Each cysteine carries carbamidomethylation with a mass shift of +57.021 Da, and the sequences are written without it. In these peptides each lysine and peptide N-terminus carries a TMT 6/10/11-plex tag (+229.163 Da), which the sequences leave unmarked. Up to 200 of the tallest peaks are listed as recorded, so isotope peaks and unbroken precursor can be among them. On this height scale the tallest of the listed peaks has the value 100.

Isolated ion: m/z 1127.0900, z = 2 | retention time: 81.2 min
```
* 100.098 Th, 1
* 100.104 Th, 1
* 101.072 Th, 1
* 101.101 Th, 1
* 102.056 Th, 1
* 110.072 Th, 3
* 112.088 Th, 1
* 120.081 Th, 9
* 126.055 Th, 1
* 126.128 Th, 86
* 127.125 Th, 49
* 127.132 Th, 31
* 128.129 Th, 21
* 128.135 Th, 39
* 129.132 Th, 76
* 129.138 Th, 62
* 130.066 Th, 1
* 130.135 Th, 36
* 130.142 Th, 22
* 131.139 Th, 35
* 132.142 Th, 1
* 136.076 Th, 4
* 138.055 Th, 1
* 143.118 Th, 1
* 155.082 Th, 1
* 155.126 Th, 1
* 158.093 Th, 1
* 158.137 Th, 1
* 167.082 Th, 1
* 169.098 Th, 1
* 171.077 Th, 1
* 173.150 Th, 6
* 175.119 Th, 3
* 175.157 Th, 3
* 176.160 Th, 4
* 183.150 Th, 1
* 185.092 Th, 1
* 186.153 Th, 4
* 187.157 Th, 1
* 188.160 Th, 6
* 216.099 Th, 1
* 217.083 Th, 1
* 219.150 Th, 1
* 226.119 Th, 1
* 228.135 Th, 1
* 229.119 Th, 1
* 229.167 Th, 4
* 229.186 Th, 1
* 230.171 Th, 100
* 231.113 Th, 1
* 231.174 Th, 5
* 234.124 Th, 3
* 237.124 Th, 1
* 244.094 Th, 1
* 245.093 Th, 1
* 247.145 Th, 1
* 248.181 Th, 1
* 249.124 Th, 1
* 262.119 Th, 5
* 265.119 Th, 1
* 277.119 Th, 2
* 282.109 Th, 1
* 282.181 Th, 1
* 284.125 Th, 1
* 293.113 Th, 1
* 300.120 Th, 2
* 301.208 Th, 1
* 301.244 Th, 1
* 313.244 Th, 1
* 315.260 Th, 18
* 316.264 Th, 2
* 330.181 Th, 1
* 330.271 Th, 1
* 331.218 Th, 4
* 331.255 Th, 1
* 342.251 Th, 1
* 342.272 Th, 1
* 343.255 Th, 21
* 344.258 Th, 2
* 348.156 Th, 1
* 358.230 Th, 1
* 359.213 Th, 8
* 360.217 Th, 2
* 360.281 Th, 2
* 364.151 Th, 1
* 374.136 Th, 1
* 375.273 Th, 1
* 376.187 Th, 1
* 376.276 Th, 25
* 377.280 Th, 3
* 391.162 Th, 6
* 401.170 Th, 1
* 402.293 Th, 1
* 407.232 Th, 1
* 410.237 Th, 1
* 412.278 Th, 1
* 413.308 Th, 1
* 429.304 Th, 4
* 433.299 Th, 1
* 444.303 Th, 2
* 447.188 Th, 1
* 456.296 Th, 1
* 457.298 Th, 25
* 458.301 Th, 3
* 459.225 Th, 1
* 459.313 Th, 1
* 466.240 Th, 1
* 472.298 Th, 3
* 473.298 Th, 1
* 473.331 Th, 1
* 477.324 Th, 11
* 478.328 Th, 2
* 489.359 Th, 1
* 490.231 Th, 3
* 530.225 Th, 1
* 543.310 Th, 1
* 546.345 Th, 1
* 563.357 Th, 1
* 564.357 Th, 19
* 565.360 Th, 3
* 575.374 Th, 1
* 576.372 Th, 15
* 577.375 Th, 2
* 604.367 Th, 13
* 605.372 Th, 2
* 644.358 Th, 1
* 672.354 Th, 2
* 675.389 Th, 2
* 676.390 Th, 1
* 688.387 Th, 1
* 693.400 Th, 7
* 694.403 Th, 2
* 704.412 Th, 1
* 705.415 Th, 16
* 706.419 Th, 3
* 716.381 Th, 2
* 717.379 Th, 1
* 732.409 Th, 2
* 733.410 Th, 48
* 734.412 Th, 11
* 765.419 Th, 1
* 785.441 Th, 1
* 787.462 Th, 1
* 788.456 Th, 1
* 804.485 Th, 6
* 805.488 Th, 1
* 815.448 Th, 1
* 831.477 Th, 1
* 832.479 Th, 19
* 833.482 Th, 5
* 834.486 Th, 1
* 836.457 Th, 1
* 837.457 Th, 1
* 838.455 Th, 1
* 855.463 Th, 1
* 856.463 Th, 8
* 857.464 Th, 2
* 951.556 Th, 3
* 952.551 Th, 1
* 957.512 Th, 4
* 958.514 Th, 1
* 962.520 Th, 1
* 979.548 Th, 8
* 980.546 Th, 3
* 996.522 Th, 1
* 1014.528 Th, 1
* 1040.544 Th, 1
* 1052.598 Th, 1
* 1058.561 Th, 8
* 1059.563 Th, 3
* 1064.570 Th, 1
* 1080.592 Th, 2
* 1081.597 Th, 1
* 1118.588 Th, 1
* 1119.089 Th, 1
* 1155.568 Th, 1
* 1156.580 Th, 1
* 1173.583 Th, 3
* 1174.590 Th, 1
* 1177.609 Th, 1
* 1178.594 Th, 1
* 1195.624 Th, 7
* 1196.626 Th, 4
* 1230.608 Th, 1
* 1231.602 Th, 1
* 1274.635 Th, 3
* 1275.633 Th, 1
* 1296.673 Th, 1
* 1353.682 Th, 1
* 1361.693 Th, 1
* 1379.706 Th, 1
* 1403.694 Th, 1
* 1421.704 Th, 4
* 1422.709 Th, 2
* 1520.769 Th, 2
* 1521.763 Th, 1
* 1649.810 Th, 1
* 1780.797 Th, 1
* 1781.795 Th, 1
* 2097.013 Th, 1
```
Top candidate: INFEVFTDTTYESTK, 99%
Modified residues: only the fixed ones; Elemental formula: C97[13C]8H159N19[15N]2O33; Precursor mass error: +1.6 ppm; Explained intensity: 89%; Neutral mass: 2252.165 Da
Peaks accounted for:
- y1, 376.28
- y2, 477.32
- y3, 564.36
- y4, 693.40
- y5, 856.46
- y6, 957.51
- y7, 1058.56
- y8, 1173.58
- y9, 1274.64
- y10, 1421.70
- y11, 1520.77
- y12, 1649.81
- b1, 343.26
- b2, 457.30
- b3, 604.37
- b4, 733.41
- b5, 832.48
- b6, 979.55
- b7, 1080.59
- b8, 1195.62
- b9, 1296.67
- y2-H2O, 459.31
- y3-H2O, 546.35
- y4-H2O, 675.39
- y5-H2O, 838.46
- y7-H2O, 1040.54
- y8-H2O, 1155.57
- y10-H2O, 1403.69
- b4-NH3, 716.38
- b5-NH3, 815.45
- b6-NH3, 962.52
- b8-H2O, 1177.61
- b8-NH3, 1178.59
- b10-H2O, 1379.71
- a1, 315.26
- a2, 429.30
- a3, 576.37
- a4, 705.42
- a5, 804.49
- a6, 951.56
- a7, 1052.60
- precursor-NH3^2, 1118.59
- internal TD, 217.08
- internal VF-CO, 219.15
- internal EV, 229.12
- internal FT-H2O, 231.11
- internal NF-CO, 234.12
- internal TY-CO, 237.12
- internal VF, 247.15
- internal FT, 249.12
- internal NF, 262.12
- internal TY, 265.12
- internal FE, 277.12
- internal YE, 293.11
- internal FTD, 364.15
- internal FEV, 376.19
- internal NFE, 391.16
- internal NFEV, 490.23
- imm E, 102.06
- imm F, 120.08
- imm Y, 136.08
- whole tag, 230.17
- tag reporter, 126.13
- tag reporter, 127.13
- tag reporter, 127.13
- tag reporter, 128.13
- tag reporter, 128.14
- tag reporter, 129.13
- tag reporter, 129.14
- tag reporter, 130.14
- tag reporter, 130.14
- tag reporter, 131.14
- tag reporter iso1, 132.14
- whole tag iso1, 231.17
- a1 iso1, 316.26
- b1 iso1, 344.26
- y1 iso1, 377.28
- b2 iso1, 458.30
- y2 iso1, 478.33
- y3 iso1, 565.36
- a3 iso1, 577.38
- b3 iso1, 605.37
- y4-H2O iso1, 676.39
- y4 iso1, 694.40
- a4 iso1, 706.42
- b4-NH3 iso1, 717.38
- b4 iso1, 734.41
- a5 iso1, 805.49
- b5 iso1, 833.48
- b5 iso2, 834.49
- y5 iso1, 857.46
- a6 iso1, 952.55
- y6 iso1, 958.51
- b6 iso1, 980.55
- y7 iso1, 1059.56
- b7 iso1, 1081.60
- precursor-NH3^2 iso1, 1119.09
- y8-H2O iso1, 1156.58
- y8 iso1, 1174.59
- b8 iso1, 1196.63
- y9 iso1, 1275.63
- y10 iso1, 1422.71
- y11 iso1, 1521.76

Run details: The sample under study is from Mus musculus. The sample: material: skeletal muscle. Proteins were digested with trypsin. These spectra were measured on Q Exactive HF.